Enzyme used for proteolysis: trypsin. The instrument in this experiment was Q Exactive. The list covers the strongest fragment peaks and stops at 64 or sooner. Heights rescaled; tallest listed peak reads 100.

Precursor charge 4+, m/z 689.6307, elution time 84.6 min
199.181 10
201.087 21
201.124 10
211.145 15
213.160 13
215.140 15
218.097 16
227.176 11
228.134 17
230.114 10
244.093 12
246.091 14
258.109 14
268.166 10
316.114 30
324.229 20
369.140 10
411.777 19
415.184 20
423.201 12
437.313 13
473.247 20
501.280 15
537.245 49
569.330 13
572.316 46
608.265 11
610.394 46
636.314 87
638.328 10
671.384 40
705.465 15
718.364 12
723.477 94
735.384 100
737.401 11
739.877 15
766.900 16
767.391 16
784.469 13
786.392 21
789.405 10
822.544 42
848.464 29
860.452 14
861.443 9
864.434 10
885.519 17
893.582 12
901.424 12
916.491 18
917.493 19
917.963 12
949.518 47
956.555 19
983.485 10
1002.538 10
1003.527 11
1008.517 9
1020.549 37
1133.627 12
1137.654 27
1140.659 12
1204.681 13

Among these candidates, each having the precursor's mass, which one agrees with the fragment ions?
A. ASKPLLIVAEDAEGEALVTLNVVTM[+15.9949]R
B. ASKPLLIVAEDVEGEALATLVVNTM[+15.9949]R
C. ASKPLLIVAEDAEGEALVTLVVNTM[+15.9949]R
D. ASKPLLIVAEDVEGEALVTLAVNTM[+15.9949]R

Choice B (ASKPLLIVAEDVEGEALATLVVNTM[+15.9949]R).

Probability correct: 99%
Fragment matches: 735.384: y6, 723.477: b7, 636.314: y5, 537.245: y4, 949.518: y8, 610.394: b6, 572.316: y5-CH4SO, 822.544: b8, 671.384: y6-CH4SO, 1020.549: y9, 316.114: internal AED, 848.464: y7, 1137.654: b11, 201.087: internal AE, 473.247: y4-CH4SO, 415.184: internal VAED, 324.229: internal PLL, 956.555: y9-CH4SO, 411.777: b8²⁺, 885.519: y8-CH4SO, 211.145: internal PL, 705.465: b7-H2O, 215.140: internal TL, 258.109: internal GEA, 213.160: internal IV, 569.330: b11²⁺, 784.469: y7-CH4SO, 437.313: internal PLLI, 1204.681: y11, 423.201: y3, 893.582: b9, 1133.627: y10, 1003.527: y9-NH3, 227.176: internal LL, 199.181: internal LL-CO, 1002.538: y9-H2O